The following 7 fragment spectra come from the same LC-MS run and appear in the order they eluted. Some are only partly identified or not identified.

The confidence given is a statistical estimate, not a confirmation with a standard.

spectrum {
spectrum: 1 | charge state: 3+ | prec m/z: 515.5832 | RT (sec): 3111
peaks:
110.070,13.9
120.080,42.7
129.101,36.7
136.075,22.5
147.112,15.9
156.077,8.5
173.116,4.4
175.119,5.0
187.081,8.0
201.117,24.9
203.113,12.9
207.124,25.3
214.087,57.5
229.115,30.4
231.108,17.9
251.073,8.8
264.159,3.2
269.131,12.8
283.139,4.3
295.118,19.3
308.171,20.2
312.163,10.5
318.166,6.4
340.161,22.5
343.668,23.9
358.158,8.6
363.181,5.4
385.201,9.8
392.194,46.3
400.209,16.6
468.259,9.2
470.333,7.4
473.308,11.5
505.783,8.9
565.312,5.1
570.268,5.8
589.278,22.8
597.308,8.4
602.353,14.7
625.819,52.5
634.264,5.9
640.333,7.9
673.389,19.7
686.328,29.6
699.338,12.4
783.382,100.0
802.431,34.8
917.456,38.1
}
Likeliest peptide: FM[+15.9949]GPNAKPPPEMGR
Est. probability: 99%
Backbone bonds with an ion: 9 of 13
Protein match: Rab GDP dissociation inhibitor (HPBE_LOCUS9202, A0A183FNT2)
Order taken from the database: P4-A6, P10-E11, M12-G13
Annotation:
175.119  y1
363.181  y3
589.278  y5
686.328  y6
343.668  y6++
783.382  y7
392.194  y7++
597.308  y11++
625.819  y12++
699.338  y13++
634.264  b6
570.268  b6-CH4SO
283.139  internal PNA
340.161  internal GPNA
120.080  F immonium

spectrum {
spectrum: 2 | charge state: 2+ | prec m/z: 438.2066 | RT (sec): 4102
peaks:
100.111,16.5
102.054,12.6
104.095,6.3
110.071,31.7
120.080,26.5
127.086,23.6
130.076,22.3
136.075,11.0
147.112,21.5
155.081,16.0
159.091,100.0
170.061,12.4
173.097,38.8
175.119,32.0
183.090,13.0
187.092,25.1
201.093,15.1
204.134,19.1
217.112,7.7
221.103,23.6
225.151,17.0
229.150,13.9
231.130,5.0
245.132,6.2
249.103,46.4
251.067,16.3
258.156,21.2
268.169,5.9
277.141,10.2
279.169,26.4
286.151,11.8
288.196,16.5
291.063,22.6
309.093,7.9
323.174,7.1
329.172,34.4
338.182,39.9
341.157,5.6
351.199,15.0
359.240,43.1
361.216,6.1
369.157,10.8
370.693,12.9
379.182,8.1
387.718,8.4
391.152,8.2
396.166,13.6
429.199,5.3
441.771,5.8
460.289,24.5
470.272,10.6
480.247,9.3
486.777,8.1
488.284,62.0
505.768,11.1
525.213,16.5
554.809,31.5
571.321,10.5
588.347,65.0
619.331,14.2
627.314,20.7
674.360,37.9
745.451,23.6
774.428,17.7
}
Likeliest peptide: [-17.0265]-QHFEFGK
Est. probability: 60%
Annotation:
147.112  y1
204.134  y2
351.199  y3
480.247  y4
627.314  y5
249.103  b2
396.166  b3
525.213  b4
221.103  a2
429.199  precursor-H2O++
102.054  E immonium
110.071  H immonium
120.080  F immonium

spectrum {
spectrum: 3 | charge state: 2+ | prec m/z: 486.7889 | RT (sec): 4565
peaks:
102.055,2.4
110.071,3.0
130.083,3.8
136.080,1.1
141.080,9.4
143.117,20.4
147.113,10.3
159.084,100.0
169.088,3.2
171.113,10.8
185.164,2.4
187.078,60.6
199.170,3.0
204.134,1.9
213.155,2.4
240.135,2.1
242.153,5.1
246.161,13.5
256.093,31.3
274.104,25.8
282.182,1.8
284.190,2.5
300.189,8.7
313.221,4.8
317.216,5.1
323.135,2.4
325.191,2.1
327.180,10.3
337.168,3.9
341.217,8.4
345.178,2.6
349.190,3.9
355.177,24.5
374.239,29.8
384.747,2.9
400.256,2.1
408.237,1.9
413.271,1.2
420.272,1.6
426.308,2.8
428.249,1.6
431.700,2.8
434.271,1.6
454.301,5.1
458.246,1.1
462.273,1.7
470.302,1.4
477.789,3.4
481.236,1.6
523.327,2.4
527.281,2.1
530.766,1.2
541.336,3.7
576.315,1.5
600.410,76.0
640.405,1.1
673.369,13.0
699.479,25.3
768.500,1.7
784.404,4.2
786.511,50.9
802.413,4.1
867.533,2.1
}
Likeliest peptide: DASVIIGAVK
Est. probability: 90%
Backbone bonds with an ion: 6 of 9
Order taken from the database: D1-A2, A8-V9
Annotation:
147.113  y1
317.216  y3
374.239  y4
600.410  y6
699.479  y7
786.511  y8
274.104  b3
300.189  y3-NH3
470.302  y5-NH3
768.500  y8-H2O
420.272  y9-H2O++
256.093  b3-H2O
477.789  precursor-H2O++
143.117  internal IG-CO
171.113  internal IG
341.217  internal IGAV

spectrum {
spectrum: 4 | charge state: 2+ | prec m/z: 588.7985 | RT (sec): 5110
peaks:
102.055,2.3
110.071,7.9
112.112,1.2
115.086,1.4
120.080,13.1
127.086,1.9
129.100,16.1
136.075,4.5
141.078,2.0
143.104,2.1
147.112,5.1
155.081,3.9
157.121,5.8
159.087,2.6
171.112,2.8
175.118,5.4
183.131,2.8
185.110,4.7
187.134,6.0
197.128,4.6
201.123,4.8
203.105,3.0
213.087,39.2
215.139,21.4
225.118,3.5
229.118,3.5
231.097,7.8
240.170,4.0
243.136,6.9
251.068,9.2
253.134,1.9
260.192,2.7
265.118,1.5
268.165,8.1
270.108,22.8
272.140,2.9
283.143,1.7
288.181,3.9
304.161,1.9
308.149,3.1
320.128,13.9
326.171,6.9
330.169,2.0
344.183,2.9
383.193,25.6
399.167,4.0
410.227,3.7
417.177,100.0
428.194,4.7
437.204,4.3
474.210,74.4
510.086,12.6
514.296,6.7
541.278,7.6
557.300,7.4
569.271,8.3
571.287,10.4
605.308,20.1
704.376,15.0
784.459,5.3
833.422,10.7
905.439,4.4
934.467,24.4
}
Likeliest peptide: EITEVMGLER
Est. probability: 85%
Backbone bonds with an ion: 6 of 9
Protein match: phosphoglycerate mutase (2,3-diphosphoglycerate-independent) (HPBE_LOCUS16338, A0A183G4B0)
Order taken from the database: E1-I2, M6-L8
Annotation:
175.118  y1
304.161  y2
605.308  y5
704.376  y6
833.422  y7
934.467  y8
243.136  b2
344.183  b3
326.171  b3-H2O
102.055  a1
215.139  a2

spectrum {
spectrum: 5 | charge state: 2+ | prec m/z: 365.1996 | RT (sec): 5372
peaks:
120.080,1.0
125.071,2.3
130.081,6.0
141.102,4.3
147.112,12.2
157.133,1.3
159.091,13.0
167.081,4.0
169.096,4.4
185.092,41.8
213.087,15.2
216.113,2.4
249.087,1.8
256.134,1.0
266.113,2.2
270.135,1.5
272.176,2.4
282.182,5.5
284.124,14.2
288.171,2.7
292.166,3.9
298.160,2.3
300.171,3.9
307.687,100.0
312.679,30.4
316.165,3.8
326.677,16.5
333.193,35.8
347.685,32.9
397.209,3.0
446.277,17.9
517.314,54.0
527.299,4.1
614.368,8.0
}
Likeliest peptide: unassigned

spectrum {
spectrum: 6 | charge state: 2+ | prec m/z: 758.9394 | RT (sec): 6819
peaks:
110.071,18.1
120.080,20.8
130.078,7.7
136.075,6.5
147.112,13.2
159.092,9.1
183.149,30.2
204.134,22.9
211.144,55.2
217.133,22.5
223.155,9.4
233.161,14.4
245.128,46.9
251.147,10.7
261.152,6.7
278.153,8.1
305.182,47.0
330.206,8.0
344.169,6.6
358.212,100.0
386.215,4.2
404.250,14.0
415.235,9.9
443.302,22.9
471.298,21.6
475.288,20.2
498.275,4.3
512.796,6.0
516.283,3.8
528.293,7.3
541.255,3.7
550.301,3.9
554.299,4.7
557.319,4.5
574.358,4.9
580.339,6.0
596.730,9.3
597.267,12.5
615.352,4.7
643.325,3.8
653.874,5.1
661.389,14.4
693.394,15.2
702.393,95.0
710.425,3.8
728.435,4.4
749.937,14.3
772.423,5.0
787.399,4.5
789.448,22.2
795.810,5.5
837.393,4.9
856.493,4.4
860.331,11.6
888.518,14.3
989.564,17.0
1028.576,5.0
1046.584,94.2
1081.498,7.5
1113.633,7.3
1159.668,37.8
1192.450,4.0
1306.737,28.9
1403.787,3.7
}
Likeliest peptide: no confident match

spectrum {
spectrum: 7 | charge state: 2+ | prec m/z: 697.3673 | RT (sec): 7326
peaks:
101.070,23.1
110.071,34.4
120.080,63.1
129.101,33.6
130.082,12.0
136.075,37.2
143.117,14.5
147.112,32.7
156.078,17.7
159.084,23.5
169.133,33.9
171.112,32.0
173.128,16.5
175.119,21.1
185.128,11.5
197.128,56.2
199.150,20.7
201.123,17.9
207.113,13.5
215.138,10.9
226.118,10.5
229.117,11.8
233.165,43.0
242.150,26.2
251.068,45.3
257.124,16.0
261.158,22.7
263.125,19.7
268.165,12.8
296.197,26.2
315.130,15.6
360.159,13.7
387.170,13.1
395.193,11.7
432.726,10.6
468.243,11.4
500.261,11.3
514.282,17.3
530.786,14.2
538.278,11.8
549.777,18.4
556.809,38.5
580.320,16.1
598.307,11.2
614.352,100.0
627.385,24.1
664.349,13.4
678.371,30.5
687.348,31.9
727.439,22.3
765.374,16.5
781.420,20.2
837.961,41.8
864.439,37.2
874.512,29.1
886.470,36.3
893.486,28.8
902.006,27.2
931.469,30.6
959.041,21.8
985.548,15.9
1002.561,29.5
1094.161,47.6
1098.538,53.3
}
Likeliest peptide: none found

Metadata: The sample is from Heligmosomoides polygyrus bakeri. Experimental condition: material: excretory-secretory products; time: L4 stage (6 days post infection). The digestion used trypsin. Spectra were acquired on LTQ Orbitrap Elite.